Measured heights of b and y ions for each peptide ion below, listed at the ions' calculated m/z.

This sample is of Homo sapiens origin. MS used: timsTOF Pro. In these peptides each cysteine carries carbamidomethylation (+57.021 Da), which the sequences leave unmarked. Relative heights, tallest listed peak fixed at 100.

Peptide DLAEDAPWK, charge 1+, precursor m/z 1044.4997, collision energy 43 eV
{430.245, 100} "y3+"
{501.282, 81} "y4+"
{615.262, 57} "b6+"
{616.309, 41} "y5+"
{745.352, 27} "y6+"
{898.394, 48} "b8+"

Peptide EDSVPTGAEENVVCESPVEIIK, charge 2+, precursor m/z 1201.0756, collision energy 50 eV
{431.177, 100} "b4+"
{502.324, 36} "y4+"
{629.278, 36} "b6+"
{698.445, 62} "y6+"
{757.336, 39} "b8+"
{785.477, 62} "y7+"
{886.379, 50} "b9+"
{914.519, 39} "y8+"
{1015.421, 57} "b10+"
{1074.550, 44} "y9+"
{1173.618, 42} "y10+"
{1327.601, 28} "b13+"
{1386.730, 47} "y12+"

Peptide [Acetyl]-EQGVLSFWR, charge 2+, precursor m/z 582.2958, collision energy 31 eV
{300.119, 38} "b2+"
{357.140, 85} "b3+"
{456.209, 91} "b4+"
{508.267, 79} "y3+"
{595.299, 72} "y4+"
{708.383, 100} "y5+"
{807.451, 67} "y6+"
{864.473, 86} "y7+"
{992.531, 58} "y8+"

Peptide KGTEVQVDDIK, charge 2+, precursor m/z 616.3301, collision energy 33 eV
{416.214, 100} "b4+"
{490.251, 42} "y4+"
{515.282, 45} "b5+"
{589.319, 46} "y5+"
{717.378, 50} "y6+"
{816.446, 63} "y7+"
{857.436, 62} "b8+"
{945.489, 62} "y8+"
{972.463, 81} "b9+"
{1046.536, 92} "y9+"
{1085.547, 56} "b10+"
{1103.558, 8} "y10+"